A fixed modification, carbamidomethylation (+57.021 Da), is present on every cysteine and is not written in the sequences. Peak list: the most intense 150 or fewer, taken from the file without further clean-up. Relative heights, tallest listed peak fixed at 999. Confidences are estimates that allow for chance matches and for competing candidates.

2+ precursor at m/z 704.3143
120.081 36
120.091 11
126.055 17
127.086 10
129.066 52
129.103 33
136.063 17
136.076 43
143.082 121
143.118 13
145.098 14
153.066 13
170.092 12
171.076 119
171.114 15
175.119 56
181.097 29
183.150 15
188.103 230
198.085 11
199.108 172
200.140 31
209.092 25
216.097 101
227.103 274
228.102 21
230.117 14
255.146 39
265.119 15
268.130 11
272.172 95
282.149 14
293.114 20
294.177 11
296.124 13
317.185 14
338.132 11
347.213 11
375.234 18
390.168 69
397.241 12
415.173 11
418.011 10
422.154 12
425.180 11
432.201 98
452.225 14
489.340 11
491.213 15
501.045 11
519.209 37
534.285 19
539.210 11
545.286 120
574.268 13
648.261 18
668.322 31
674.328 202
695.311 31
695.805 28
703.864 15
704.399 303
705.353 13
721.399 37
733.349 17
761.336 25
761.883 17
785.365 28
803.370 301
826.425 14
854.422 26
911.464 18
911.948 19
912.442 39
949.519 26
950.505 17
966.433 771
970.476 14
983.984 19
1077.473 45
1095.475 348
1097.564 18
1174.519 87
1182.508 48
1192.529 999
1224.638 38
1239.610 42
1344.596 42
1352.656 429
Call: NTPEYEELCPR - very high, 99%
Chemical formula: C59H90N16O22S; Calculated monoisotopic mass: 1406.6136 Da; Mass error: +0.3 ppm; Backbone bonds with an ion: 9 of 10; Order taken from the database: N1-T2
Peak labels: y(1)+ at 175.119 | y(2)+ at 272.172 | y(3)+ at 432.201 | y(4)+ at 545.286 | y(5)+ at 674.328 | y(6)+ at 803.370 | y(7)+ at 966.433 | y(8)+ at 1095.475 | y(9)+ at 1192.529 | b(2)+ at 216.097 | y(2)-NH3+ at 255.146 | y(3)-NH3+ at 415.173 | y(6)-H2O+ at 785.365 | y(8)-H2O+ at 1077.473 | y(9)-H2O+ at 1174.519 | b(2)-H2O+ at 198.085 | b(3)-NH3+ at 296.124 | a(2)+ at 188.103 | p-H2O++ at 695.311 | int TP-CO at 171.114 | int TP-H2O at 181.097 | int TP at 199.108 | int PE-H2O at 209.092 | int PE at 227.103 | int EY-CO at 265.119 | int EY at 293.114 | int PEY at 390.168 | int EYE at 422.154 | int TPEY at 491.213 | int PEYE at 519.209 | int PEYEEL at 761.336 | Imm-Y at 136.076

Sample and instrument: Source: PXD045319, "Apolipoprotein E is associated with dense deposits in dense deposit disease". Sample: Homo sapiens. Recorded for this sample: material: laser-microdissected glomeruli (FFPE kidney biopsy). Protein digestion was performed with trypsin.